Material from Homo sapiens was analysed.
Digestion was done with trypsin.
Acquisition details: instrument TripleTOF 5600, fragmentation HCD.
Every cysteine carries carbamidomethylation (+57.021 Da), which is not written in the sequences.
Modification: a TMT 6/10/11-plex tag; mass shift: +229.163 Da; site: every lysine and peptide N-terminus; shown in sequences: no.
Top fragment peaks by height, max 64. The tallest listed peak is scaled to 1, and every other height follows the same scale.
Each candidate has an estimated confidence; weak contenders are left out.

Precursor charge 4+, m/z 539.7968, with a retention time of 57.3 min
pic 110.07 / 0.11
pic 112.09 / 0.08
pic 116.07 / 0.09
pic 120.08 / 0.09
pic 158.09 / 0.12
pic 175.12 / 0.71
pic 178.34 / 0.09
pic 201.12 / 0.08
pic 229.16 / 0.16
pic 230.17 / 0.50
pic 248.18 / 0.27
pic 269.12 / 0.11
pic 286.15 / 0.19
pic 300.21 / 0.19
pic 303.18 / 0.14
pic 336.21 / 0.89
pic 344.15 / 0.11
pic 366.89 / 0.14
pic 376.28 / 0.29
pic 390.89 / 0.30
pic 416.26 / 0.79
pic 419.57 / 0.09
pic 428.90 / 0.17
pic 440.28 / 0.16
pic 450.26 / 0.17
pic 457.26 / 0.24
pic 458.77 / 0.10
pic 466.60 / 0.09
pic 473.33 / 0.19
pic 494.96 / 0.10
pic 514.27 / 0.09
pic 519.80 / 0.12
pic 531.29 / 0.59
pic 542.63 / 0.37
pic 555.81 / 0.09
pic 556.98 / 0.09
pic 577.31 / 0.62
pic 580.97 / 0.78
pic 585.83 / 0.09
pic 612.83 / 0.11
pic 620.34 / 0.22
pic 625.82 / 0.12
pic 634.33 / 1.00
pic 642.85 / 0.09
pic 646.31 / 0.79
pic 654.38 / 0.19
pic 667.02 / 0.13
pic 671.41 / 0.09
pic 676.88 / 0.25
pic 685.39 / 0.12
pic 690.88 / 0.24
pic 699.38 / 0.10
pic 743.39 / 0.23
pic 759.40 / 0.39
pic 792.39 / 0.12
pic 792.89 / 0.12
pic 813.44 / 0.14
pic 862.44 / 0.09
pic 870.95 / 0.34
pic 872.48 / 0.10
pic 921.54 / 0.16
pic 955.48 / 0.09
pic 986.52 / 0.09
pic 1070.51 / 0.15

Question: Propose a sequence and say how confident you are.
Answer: ARVDVERDNLLDDLQR
Conf.: near certain, 99%

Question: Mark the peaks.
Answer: {"y1": 175.12, "y2": 303.18, "y3": 416.26, "y4": 531.29, "y5": 646.31, "y6": 759.40, "y7": 872.48, "y8": 986.52, "y12++": 743.39, "b2++": 229.16, "b4": 671.41, "b4++": 336.21, "b6++": 450.26, "b8++": 585.83, "b8+++": 390.89, "b9++": 642.85, "b9+++": 428.90, "b10++": 699.38, "b10+++": 466.60, "b12++": 813.44, "b12+++": 542.63, "b13++": 870.95, "b13+++": 580.97, "y1-NH3": 158.09, "y2-NH3": 286.15, "y13-NH3++": 792.39, "b2-NH3": 440.28, "b4-NH3": 654.38, "b7-NH3++": 519.80, "b8-NH3++": 577.31, "b9-NH3++": 634.33, "b10-NH3++": 690.88, "b13-NH3++": 862.44, "DVE internal": 344.15, "immonium R-NH3": 112.09, "cleaved tag": 230.17, "y13-NH3++ isotope": 792.89}

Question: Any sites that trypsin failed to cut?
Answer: 2 left uncut: after R2 and R7.

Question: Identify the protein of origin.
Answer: Desmin (DES, P17661), residues 174 to 189.